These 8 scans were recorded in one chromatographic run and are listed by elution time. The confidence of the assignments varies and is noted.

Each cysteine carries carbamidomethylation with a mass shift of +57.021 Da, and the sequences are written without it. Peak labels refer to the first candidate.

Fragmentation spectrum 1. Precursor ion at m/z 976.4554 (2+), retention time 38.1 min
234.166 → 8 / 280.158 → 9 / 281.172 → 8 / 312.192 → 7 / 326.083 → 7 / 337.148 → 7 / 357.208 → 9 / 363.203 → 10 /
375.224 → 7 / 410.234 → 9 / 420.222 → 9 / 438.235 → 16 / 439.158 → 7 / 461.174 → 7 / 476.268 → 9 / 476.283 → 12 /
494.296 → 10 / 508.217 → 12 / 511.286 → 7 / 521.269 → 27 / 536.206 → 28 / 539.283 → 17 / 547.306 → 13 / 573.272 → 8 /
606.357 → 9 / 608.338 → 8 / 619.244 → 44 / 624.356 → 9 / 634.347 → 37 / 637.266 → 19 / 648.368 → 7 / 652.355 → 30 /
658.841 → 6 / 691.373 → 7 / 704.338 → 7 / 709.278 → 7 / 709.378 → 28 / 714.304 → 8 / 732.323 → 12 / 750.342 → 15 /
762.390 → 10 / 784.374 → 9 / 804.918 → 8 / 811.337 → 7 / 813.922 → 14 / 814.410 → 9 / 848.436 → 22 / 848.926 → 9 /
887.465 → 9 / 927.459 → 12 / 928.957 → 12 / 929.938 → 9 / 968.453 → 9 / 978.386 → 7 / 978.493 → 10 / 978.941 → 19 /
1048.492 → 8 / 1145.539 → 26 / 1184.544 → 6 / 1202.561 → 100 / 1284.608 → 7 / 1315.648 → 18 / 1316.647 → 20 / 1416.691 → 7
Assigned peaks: y3 +EVK 375.22, y4 +T 476.27, y5 +A 547.31, y6 +S 634.35, y7 +Q 762.39, y10 +GND 1048.49, y11 +P 1145.54, y11++ 573.27, y12 +G 1202.56, y13 +I 1315.65, y14 +T 1416.69, y16++ +PL 813.92, b5 536.21, b6 +T 637.27, b7 +I 750.34, y3-H2O 357.21, y12-H2O 1184.54, y16-H2O++ 804.92, y17-H3PO4++ 848.44, b5-H3PO4 438.24, b6-H3PO4 539.28, b6-H2O 619.24, b7-H3PO4 652.36, b7-H2O 732.32, b8-H3PO4 709.38, a5 508.22, prec-H3PO4++ 927.46, int PLT 312.19, y13 iso1 1316.65
Best hit: TGS[Phospho]PLTIGPGNDQSATEVK (90%); or T[Phospho]GSPLTIGPGNDQSATEVK (10%)
The fragments leave the site open.
Theoretical neutral mass: 1950.8936 Da | Precursor error: +1.4 ppm | From protein: SH3-containing GRB2-like protein 3-interacting protein 1 (SGIP1, Q9BQI5)

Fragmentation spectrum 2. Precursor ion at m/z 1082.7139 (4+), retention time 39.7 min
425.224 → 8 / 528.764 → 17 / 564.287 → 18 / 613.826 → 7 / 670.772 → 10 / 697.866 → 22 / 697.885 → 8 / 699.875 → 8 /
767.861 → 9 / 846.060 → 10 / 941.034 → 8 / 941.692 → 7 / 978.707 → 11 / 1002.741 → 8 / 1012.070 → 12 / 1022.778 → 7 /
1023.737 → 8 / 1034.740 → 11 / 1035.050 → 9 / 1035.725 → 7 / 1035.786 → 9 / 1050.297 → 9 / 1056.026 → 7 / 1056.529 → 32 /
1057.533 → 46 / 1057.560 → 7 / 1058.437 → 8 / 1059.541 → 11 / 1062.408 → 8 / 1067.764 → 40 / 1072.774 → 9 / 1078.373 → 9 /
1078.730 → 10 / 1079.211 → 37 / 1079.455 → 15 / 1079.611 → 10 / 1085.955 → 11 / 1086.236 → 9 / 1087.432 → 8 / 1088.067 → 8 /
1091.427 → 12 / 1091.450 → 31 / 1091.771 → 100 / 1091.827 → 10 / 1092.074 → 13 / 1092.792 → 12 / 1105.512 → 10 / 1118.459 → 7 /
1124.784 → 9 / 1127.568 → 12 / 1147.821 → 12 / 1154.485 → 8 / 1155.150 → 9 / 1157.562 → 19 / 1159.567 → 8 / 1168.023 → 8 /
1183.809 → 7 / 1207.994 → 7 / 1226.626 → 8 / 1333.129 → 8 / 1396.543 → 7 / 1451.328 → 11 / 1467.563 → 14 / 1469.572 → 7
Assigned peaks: y9 1056.53, y9++ 528.76, y10 +A 1127.57, y10++ 564.29, y11 +V 1226.63, y11++ 613.83, y13++ +PA 697.87, b10 1118.46, b27++ 1467.56, b27+++ 978.71, b29+++ +PA 1034.74, b30+++ +V 1067.76, b31+++ +A 1091.45
Best hit: VKLDDDSDDDEESKEGQES[Phospho]SSSAANTNPAVAPPCVVVEEK (10%); or VKLDDDSDDDEESKEGQESSSS[Phospho]AANTNPAVAPPCVVVEEK (10%); or VKLDDDSDDDEESKEGQESS[Phospho]SSAANTNPAVAPPCVVVEEK (10%); or VKLDDDSDDDEESKEGQESSS[Phospho]SAANTNPAVAPPCVVVEEK (10%)
The fragments leave the site open.

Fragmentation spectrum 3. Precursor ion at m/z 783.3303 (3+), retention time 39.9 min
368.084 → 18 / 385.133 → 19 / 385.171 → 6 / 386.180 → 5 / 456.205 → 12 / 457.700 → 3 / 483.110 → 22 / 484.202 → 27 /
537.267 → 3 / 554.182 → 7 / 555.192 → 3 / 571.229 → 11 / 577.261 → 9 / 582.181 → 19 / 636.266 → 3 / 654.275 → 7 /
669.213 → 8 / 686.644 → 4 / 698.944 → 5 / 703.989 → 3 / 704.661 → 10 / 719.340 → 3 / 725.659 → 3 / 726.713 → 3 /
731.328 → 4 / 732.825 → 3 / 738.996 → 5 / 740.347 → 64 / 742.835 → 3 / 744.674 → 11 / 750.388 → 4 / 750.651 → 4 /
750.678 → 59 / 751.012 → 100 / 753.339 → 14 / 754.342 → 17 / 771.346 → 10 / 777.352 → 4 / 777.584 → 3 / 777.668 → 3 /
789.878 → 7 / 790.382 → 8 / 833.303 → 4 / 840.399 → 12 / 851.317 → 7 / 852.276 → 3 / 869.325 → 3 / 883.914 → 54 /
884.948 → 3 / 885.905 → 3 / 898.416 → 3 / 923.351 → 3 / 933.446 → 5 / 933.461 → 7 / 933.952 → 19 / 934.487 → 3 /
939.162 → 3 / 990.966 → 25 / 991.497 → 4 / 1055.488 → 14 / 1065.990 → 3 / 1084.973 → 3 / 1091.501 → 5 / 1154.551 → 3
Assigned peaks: y10++ 577.26, y13++ +PTQ 740.35, y14++ +V 789.88, y15++ +T 840.40, y16++ +S 883.91, y17++ +V 933.46, y18++ +D 990.97, y19++ +E 1055.49, y19+++ 703.99, b3 +S[Phospho]AE 368.08, b4 +D 483.11, b5 +V 582.18, b6 +S 669.21, b8 +TV 869.33, y13-H2O++ 731.33, b4-H3PO4 385.13, b5-H3PO4 484.20, b6-H3PO4 571.23, b8-H3PO4 771.35, b8-H2O 851.32, a5 554.18, prec-H3PO4+++ 750.68, prec-H2O+++ 777.35, prec-NH3+++ 777.67, prec-H3PO4+++ iso1 751.01, y14++ iso1 790.38
Best hit: S[Phospho]AEDVSTVPTQPDNPFSHPDK (90%)
Theoretical neutral mass: 2347.0006 Da | Precursor error: -13.4 ppm | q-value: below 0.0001 | From protein: Synaptotagmin-like protein 2 (SYTL2, Q9HCH5)

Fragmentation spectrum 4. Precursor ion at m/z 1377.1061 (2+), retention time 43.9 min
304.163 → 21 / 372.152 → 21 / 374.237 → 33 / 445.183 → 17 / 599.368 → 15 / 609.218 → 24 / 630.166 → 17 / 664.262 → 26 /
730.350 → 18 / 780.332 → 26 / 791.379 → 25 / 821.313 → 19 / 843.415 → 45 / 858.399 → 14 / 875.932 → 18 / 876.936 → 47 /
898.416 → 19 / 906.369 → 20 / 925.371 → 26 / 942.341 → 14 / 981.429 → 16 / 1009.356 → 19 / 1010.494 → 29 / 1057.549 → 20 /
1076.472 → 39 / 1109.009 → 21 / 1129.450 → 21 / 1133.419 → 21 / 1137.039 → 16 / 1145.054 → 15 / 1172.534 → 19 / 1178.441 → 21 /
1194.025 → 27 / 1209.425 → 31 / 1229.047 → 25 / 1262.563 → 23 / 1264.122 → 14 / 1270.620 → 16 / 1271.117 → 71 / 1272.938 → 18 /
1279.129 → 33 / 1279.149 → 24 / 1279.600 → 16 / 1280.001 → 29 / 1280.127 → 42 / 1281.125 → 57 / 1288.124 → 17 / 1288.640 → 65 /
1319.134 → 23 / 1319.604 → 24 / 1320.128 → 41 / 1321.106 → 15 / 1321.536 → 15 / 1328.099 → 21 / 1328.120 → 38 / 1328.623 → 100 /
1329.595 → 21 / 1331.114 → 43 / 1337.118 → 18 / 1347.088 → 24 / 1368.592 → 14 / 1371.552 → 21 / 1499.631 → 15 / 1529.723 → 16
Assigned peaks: y2 +ER 304.16, y6 730.35, y7 +L 843.42, y10 +DVD 1172.53, y15++ 875.93, y21++ 1194.03, b6 664.26, b12 1371.55, y21-H3PO4++ 1145.05, prec-H3PO4++ 1328.12, prec-NH3++ 1368.59, prec-H3PO4++ iso1 1328.62
Best hit: KAS[Phospho]PEAAST[Phospho]PRDPIDVDLPEEAER (65%); or KAS[Phospho]PEAAS[Phospho]TPRDPIDVDLPEEAER (20%)
The fragments leave the site open.
From protein: Protein PML (PML, P29590)

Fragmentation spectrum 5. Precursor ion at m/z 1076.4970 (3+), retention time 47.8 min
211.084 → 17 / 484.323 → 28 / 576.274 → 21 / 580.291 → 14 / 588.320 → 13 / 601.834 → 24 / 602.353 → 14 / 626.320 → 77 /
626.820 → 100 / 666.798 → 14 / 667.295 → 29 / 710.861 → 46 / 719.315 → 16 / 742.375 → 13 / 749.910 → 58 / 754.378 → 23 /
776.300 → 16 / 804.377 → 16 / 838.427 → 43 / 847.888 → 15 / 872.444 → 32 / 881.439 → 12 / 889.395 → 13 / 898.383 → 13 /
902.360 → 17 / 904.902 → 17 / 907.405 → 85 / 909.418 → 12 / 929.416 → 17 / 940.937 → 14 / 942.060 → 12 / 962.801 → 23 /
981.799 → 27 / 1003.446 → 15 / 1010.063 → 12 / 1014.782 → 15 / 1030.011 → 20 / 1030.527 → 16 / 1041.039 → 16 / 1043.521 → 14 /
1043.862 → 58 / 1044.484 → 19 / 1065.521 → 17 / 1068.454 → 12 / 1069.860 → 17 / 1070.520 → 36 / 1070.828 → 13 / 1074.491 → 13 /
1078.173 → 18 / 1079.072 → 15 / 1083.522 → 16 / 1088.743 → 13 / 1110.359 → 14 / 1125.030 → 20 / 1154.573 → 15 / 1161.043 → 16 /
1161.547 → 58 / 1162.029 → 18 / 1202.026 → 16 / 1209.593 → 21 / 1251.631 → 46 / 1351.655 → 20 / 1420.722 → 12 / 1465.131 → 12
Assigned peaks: y8 872.44, y11 +PAN 1154.57, y12 +P 1251.63, y12++ 626.32, y18++ 881.44, y23++ 1161.04, b8 907.41, b8-H2O 889.40, prec-NH3+++ 1070.83, y12++ iso1 626.82
Best hit: M[Oxidation]LSVQCATPS[Phospho]PPTSPASPAPPANPLSSESPR (20%); or M[Oxidation]LSVQCATPSPPTSPAS[Phospho]PAPPANPLSSESPR (20%); or M[Oxidation]LSVQCATPSPPTS[Phospho]PASPAPPANPLSSESPR (10%)
The fragments leave the site open.

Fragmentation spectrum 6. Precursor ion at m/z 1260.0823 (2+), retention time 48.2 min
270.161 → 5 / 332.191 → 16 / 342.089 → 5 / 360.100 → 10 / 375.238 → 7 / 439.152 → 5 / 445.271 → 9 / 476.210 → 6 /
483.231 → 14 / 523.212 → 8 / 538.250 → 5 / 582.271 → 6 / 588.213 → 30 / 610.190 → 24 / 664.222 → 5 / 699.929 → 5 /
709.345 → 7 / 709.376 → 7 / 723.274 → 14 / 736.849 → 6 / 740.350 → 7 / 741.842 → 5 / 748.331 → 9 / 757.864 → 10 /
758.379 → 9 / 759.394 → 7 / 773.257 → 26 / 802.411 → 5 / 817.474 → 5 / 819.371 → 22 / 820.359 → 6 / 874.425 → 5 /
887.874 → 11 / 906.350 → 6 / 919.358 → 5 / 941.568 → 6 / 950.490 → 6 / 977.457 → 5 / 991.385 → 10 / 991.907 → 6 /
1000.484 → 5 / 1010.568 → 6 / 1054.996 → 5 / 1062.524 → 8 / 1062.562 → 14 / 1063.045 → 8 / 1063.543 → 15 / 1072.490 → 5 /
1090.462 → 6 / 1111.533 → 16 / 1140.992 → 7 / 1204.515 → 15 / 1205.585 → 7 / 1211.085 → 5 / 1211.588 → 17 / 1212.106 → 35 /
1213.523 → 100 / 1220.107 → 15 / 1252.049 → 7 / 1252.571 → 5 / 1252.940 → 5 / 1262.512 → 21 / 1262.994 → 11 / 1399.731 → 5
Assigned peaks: y3 +TVR 375.24, y8 941.57, y12++ 709.35, y13++ +P 757.86, y19++ 1111.53, b5 523.21, b7 +PQ 748.33, b8 +A 819.37, y9-H3PO4 1010.57, y10-H2O 1205.59, y19-H3PO4++ 1062.56, prec-H3PO4++ 1211.09
Best hit: [Gln->pyro-Glu]-QADPQPQAWPPPDS[Phospho]PVRVDTVR (90%)
Theoretical neutral mass: 2518.1642 Da | Precursor error: -5.6 ppm | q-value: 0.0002 | From protein: KN motif and ankyrin repeat domain-containing protein 2 (KANK2, Q63ZY3)

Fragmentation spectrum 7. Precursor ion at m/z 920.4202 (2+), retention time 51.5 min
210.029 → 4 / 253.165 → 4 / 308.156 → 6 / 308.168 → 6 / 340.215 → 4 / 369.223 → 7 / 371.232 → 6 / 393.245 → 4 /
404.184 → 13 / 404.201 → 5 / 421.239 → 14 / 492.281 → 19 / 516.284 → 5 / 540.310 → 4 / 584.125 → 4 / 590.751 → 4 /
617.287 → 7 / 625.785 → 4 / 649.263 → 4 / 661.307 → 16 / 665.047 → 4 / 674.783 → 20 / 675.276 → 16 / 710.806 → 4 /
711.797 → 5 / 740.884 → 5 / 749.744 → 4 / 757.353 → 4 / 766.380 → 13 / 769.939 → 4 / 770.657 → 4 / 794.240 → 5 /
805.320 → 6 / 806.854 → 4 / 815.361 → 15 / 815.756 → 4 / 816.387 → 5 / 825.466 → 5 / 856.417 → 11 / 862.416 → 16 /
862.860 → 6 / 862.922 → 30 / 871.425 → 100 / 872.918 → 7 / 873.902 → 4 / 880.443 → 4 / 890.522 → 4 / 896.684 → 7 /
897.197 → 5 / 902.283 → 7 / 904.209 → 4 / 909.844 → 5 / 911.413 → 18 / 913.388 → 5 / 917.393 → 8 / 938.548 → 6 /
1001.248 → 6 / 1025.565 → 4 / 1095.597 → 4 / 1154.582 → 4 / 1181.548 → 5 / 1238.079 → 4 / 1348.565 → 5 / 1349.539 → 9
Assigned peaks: y4 404.18, y8 902.28, y12 1348.57, y12++ 674.78, y15++ +PIA 815.36, b3 +[Gln->pyro-Glu]-QVP 308.16, b4 +I 421.24, b5 +A 492.28, b8 +PVH 825.47, b9 +L 938.55, b10 +S 1025.57, b12++ +S[Phospho]E 661.31, y9-H3PO4 917.39, y12-H3PO4++ 625.79, y15-H3PO4++ 766.38, y15-NH3++ 806.85, a4 393.25, prec-H3PO4++ 871.43, prec-H2O++ 911.41
Best hit: [Gln->pyro-Glu]-QVPIAPVHLSS[Phospho]EDGGDR (80%); or [Gln->pyro-Glu]-QVPIAPVHLS[Phospho]SEDGGDR (15%)
The fragments leave the site open.
From protein: Myosin phosphatase Rho-interacting protein (MPRIP, Q6WCQ1)

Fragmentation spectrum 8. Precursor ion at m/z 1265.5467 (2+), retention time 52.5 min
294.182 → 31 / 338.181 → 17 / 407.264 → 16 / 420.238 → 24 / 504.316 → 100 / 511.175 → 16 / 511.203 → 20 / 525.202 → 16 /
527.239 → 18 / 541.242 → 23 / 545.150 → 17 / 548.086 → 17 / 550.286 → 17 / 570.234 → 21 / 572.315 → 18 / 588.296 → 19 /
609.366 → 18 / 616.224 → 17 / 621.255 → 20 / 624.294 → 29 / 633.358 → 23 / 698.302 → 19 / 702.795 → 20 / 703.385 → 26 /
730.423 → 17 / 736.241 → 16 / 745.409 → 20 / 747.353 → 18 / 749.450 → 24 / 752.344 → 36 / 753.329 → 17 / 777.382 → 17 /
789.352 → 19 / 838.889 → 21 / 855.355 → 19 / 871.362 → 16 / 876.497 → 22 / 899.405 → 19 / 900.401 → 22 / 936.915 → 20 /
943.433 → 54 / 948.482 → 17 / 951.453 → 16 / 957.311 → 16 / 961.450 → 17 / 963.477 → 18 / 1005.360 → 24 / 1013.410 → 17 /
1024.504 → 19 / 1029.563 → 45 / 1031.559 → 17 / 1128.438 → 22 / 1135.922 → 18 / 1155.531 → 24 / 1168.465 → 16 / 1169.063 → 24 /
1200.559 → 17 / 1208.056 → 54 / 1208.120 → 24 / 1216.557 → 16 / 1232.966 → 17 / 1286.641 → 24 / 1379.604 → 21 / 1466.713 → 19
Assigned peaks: y2 +FK 294.18, y3 +L 407.26, y4 +P 504.32, y5 +E 633.36, y9 1029.56, b8 899.41, b6-H2O 624.29, b7-NH3 753.33, prec-H3PO4++ 1216.56
Best hit: LPSTDQQESCSST[Phospho]PGLEEPLFK (40%); or LPSTDQQESCSS[Phospho]TPGLEEPLFK (25%); or LPSTDQQESCS[Phospho]STPGLEEPLFK (20%)
The fragments leave the site open.
From protein: Golgin subfamily B member 1 (GOLGB1, Q14789)

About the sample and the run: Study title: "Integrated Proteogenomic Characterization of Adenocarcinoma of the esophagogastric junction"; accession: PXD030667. Sampled organism(s): Homo sapiens. For digestion, trypsin was used. The spectra were recorded on autoflex.